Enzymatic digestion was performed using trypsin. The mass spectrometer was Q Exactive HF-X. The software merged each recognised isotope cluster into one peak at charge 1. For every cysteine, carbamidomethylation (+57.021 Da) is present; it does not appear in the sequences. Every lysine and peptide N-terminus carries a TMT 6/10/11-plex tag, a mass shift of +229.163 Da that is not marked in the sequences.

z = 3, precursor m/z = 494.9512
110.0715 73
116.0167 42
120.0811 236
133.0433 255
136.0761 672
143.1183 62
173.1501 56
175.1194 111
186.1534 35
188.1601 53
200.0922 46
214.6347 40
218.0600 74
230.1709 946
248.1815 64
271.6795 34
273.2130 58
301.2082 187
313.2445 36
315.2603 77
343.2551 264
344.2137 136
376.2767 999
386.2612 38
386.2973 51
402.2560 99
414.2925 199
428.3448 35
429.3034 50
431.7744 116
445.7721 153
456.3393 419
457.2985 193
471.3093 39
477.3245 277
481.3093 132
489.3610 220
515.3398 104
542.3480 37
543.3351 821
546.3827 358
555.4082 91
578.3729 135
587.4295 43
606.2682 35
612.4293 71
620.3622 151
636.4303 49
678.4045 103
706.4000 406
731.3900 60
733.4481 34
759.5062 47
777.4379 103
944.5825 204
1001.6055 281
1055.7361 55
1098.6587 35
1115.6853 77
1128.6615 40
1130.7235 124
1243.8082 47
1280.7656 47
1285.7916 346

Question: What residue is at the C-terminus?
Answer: K, that is, lysine.

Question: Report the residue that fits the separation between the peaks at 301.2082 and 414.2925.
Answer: The interval measures 113.0843 and matches leucine or isoleucine (L/I), residue mass 113.0841.

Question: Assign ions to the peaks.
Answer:
| m/z | ion |
|---|---|
| 376.2767 | y1+ |
| 489.3610 | y2+ |
| 546.3827 | y3+ |
| 301.2082 | b1+ |
| 414.2925 | b2+ |
| 543.3351 | b3+ |
| 706.4000 | b4+ |
| 777.4379 | b5+ |
| 273.2130 | a1+ |
| 386.2973 | a2+ |
| 515.3398 | a3+ |
| 678.4045 | a4+ |
| 133.0433 | imm. C(cam) |
| 136.0761 | imm. Y |
| 230.1709 | cleaved tag |

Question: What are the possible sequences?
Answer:
1. ALEYACGIK | 99%

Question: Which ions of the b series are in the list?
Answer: b1, b2, b3, b4 and b5.

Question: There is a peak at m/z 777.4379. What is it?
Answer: At m/z 777.4379: b5+, corresponding to the first 5 residues (ALEYA), charge 1+.

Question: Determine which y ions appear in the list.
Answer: y1, y2 and y3.